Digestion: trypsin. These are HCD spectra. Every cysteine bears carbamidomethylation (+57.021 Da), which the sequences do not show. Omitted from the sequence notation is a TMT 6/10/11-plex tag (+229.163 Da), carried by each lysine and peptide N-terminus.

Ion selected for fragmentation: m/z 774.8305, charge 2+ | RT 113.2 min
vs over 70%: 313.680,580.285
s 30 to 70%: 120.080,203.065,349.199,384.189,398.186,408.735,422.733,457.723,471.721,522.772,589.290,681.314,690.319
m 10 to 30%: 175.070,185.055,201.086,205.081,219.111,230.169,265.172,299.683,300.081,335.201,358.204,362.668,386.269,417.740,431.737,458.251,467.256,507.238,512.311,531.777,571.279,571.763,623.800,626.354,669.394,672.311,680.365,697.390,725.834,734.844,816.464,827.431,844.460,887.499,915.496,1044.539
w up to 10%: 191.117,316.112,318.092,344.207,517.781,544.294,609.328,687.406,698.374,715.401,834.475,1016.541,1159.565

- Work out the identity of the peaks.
  205.081 -> y2, 386.269 -> b1, 471.721 -> b6 2+, 507.238 -> b7 2+, 571.763 -> b8 2+, 512.311 -> b3-H3PO4, 626.354 -> b4-H3PO4, 697.390 -> b5-H3PO4, 844.460 -> b6-H3PO4, 422.733 -> b6-H3PO4 2+, 915.496 -> b7-H3PO4, 458.251 -> b7-H3PO4 2+, 1044.539 -> b8-H3PO4, 522.772 -> b8-H3PO4 2+, 1159.565 -> b9-H3PO4, 580.285 -> b9-H3PO4 2+, 623.800 -> b10-H3PO4 2+, 681.314 -> b11-H3PO4 2+, 725.834 -> p-H3PO4 2+, 300.081 -> internal-DSD-H2O, 316.112 -> internal-AED, 318.092 -> internal-DSD, 120.080 -> immonium F, 230.169 -> whole tag

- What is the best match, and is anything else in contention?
  RGS(ph)NAFAEDSDA (prob. 0.99)

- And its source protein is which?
  Uncharacterized protein (CHLRE_01g009800v5, A8JCZ9), residues 436 to 447.

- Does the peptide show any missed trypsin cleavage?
  Missed sites: 1, after R1.

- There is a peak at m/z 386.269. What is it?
  The identity of the m/z 386.269 peak is b1: the first residue (R), charge 1+.